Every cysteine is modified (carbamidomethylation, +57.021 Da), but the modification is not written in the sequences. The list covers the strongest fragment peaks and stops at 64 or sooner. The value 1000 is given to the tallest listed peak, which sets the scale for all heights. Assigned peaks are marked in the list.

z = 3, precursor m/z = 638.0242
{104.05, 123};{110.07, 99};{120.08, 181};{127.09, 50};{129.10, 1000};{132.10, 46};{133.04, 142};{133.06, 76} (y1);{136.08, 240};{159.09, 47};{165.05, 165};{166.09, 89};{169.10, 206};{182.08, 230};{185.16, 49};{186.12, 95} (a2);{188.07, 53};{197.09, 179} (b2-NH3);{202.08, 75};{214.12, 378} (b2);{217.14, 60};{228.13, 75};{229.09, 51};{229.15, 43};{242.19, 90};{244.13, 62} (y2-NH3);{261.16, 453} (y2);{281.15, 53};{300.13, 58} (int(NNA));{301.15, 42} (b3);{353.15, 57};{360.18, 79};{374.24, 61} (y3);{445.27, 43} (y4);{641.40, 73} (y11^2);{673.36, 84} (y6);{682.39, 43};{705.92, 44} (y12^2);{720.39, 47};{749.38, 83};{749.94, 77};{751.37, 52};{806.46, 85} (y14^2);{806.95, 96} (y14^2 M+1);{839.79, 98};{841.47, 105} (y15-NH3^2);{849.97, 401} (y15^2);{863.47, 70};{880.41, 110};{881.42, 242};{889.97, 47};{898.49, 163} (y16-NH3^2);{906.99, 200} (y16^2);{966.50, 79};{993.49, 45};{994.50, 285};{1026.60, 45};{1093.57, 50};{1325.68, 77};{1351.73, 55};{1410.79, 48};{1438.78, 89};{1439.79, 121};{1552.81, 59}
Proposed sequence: VNSNSELIRLINNAIKN (secure, 99%)
Elemental formula: C81H142N26O27
Calculated mass: 1911.0538 Da
Mass error: -1.6 ppm
Intensity explained: 34%
Bonds covered: 10 of 16
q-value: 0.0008
Measured neutral mass: 1911.051 Da
Cleavage: one end was not made by the enzyme

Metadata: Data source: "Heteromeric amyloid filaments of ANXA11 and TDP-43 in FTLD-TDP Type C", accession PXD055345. Origin (species): Homo sapiens. The peptides come from proteins digested with chymotrypsin. These are HCD spectra acquired on Q Exactive Plus.